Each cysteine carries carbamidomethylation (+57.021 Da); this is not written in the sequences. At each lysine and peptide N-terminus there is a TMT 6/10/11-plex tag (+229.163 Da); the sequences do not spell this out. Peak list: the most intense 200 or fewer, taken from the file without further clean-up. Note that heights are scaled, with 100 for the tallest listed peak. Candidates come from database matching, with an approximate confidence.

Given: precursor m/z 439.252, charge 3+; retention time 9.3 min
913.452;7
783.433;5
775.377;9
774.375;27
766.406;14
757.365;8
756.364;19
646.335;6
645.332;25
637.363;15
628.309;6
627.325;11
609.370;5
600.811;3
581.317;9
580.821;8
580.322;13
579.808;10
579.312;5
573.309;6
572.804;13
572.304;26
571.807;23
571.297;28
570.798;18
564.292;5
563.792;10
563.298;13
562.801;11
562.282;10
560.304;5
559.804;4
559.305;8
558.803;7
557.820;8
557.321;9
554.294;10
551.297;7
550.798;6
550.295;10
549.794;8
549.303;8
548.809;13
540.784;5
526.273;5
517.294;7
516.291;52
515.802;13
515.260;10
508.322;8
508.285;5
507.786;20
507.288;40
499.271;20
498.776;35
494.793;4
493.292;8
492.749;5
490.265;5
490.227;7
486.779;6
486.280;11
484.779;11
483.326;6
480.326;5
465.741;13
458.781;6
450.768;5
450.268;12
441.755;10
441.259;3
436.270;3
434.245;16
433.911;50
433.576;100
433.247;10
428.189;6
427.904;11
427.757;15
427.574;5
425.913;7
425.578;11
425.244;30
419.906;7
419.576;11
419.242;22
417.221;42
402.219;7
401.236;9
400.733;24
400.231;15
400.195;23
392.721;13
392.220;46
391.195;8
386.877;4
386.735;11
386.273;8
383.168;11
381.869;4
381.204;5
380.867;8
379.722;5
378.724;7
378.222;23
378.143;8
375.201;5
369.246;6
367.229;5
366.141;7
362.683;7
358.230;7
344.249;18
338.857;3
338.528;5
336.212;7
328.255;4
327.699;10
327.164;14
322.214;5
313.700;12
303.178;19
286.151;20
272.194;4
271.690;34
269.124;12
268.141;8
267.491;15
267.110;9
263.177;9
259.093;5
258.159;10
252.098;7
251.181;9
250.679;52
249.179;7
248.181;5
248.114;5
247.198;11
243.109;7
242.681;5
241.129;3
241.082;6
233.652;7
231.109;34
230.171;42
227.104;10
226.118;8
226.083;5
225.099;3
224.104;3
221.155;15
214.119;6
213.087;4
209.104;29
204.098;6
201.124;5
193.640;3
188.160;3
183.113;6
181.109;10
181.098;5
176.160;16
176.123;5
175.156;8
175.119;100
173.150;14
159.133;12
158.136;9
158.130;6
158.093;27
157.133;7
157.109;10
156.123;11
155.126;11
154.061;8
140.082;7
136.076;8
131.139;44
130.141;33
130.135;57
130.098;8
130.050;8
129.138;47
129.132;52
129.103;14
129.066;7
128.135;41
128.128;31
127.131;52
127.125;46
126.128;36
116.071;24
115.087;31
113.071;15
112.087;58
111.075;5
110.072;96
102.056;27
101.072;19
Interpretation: RREEVNQR
Certainty: 99%
Modified residues: only the fixed ones | Formula: C50[13C]4H95N20[15N]O17 | Monoisotopic mass: 1314.7319 Da | Intensity explained: 51% | Backbone bonds with an ion: 7 of 7 | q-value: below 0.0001 | Protein match: Nuclear receptor-binding protein (Nrbp1, Q99J45) | Taxon: Mus musculus
Fragment matches:
| m/z | ion |
|---|---|
| 101.072 | imm(Q) |
| 102.056 | imm(E) |
| 112.087 | imm(R-NH3) |
| 126.128 | tag reporter |
| 127.125 | tag reporter |
| 127.131 | tag reporter |
| 128.128 | tag reporter |
| 128.135 | tag reporter |
| 129.132 | tag reporter |
| 129.138 | tag reporter |
| 130.135 | tag reporter |
| 130.141 | tag reporter |
| 131.139 | tag reporter |
| 157.109 | y1-H2O |
| 158.093 | y1-NH3 |
| 175.119 | y1 |
| 176.123 | y1 iso1 |
| 193.640 | b1++ |
| 230.171 | tag ion |
| 263.177 | b2-NH3++ |
| 271.690 | b2++ |
| 272.194 | b2++ iso1 |
| 286.151 | y2-NH3 |
| 303.178 | y2 |
| 327.699 | b3-NH3++ |
| 336.212 | b3++ |
| 386.273 | b1 |
| 392.220 | b4-NH3++ |
| 392.721 | b4-NH3++ iso1 |
| 400.195 | y3-NH3 |
| 400.733 | b4++ |
| 401.236 | b4++ iso1 |
| 417.221 | y3 |
| 433.247 | prec-H2O+++ |
| 433.576 | prec-NH3+++ |
| 433.911 | prec-NH3+++ iso1 |
| 434.245 | prec-NH3+++ iso2 |
| 441.259 | b5-H2O++ |
| 441.755 | b5-NH3++ |
| 450.268 | b5++ |
| 450.768 | b5++ iso1 |
| 465.741 | y7++ |
| 498.776 | b6-NH3++ |
| 507.288 | b6++ |
| 507.786 | b6++ iso1 |
| 508.285 | b6++ iso2 |
| 516.291 | y4 |
| 517.294 | y4 iso1 |
| 562.801 | b7-NH3++ |
| 563.298 | b7-NH3++ iso1 |
| 627.325 | y5-H2O |
| 628.309 | y5-NH3 |
| 645.332 | y5 |
| 646.335 | y5 iso1 |
| 756.364 | y6-H2O |
| 757.365 | y6-H2O iso1 |
| 774.375 | y6 |
| 775.377 | y6 iso1 |
| 783.433 | b4-NH3 |
| 913.452 | y7-NH3 |

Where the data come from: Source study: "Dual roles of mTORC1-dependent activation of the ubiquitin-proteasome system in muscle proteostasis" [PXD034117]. Species: Mus musculus. Sample details: material: skeletal muscle. Digest: trypsin. Instrument | Q Exactive HF.